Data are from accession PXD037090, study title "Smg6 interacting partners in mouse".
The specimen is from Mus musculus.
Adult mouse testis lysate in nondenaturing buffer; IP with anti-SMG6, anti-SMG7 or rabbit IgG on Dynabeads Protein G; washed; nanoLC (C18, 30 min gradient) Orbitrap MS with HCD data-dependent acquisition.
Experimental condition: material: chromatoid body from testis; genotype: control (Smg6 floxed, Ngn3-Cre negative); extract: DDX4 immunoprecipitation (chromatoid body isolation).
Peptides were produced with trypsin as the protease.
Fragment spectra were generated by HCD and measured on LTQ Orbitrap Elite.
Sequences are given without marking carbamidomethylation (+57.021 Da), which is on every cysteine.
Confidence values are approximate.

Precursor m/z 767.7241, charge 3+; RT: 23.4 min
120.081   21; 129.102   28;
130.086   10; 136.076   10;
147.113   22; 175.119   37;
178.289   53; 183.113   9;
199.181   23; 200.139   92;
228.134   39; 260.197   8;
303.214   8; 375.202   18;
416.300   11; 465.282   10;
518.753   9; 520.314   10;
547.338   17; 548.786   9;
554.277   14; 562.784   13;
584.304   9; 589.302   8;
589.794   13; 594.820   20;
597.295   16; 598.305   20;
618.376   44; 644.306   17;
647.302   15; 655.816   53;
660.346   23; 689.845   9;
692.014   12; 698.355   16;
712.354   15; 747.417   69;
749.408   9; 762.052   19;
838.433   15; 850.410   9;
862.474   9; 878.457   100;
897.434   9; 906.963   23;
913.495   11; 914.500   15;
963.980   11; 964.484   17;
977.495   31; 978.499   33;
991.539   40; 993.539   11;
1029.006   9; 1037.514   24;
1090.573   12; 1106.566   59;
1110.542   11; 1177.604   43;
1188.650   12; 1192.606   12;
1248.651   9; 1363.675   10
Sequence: NLFNHGKQNAADIMEAMLKR (prob. 99%)
PTMs: none
Molecular formula: C98H161N31O29S2
Precursor mass error: -0.6 ppm
Intensity explained: 64%
Bonds covered: 15 of 19
Stretches of unproven order: N1-L2, G6-N9
Annotated peaks: immonium F at 120.081; y1+ at 175.119; a2+ at 200.139; b2+ at 228.134; y2+ at 303.214; b3+ at 375.202; y3+ at 416.300; b9-NH3++ at 518.753; y4+ at 547.338; b10-NH3++ at 554.277; b10++ at 562.784; y10++ at 589.302; b11-NH3++ at 589.794; b11++ at 598.305; y5+ at 618.376; b12-NH3++ at 647.302; b12++ at 655.816; y18+++ at 692.014; b13++ at 712.354; y6+ at 747.417; p-NH3+++ at 762.052; y15++ at 838.433; y7+ at 878.457; y16++ at 906.963; y17++ at 963.980; y17++ isotope at 964.484; y8+ at 991.539; y18-NH3++ at 1029.006; y18++ at 1037.514; y9+ at 1106.566; y10+ at 1177.604; y11+ at 1248.651
Likely co-fragmented peptide: IITHPNFNGNTLDNDIM[Oxidation]LIK (3+, m/z 767.06): y1+ at 147.113; y2+ at 260.197; b4+ at 465.282; y4+ at 520.314; y7+ at 862.474; y8+ at 977.495; y9+ at 1090.573